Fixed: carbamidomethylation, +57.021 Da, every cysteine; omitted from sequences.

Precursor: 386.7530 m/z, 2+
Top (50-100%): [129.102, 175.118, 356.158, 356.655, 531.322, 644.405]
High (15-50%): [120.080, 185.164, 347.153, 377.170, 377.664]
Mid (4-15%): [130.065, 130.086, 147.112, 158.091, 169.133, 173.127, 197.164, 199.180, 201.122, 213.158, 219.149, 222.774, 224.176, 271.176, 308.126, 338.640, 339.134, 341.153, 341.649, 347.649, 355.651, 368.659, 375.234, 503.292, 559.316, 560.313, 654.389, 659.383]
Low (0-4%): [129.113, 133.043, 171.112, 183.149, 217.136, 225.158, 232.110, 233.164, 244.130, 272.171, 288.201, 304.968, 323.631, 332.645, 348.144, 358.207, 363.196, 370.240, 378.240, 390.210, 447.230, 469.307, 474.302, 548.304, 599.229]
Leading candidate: KLGVSIR
ID confidence: very strong, 99%
PTMs: none
Molecular formula: C34H65N11O9
Monoisotopic mass: 771.4967 Da
Matched intensity: 32%
Backbone bonds with an ion: 6 of 6
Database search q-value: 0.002
Measured neutral mass: 771.491 Da
Residues the ladder does not order: none
Labelled peaks: [(175.118, "y1 +R"), (288.201, "y2 +I"), (375.234, "y3 +S"), (474.302, "y4 +V"), (531.322, "y5 +G"), (644.405, "y6 +L"), (158.091, "y1-NH3"), (271.176, "y2-NH3"), (358.207, "y3-NH3"), (224.176, "b2-H2O"), (225.158, "b2-NH3"), (378.240, "precursor-NH3++"), (244.130, "GVS internal"), (129.113, "Imm-R")]

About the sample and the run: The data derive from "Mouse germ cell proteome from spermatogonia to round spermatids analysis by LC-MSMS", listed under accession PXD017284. The sample was obtained from Mus musculus. Recorded for this sample: material: male germ cells; fraction: fraction 5. Protein digestion was performed with trypsin. The fragmentation method was HCD, and the measurements were made on Q Exactive HF.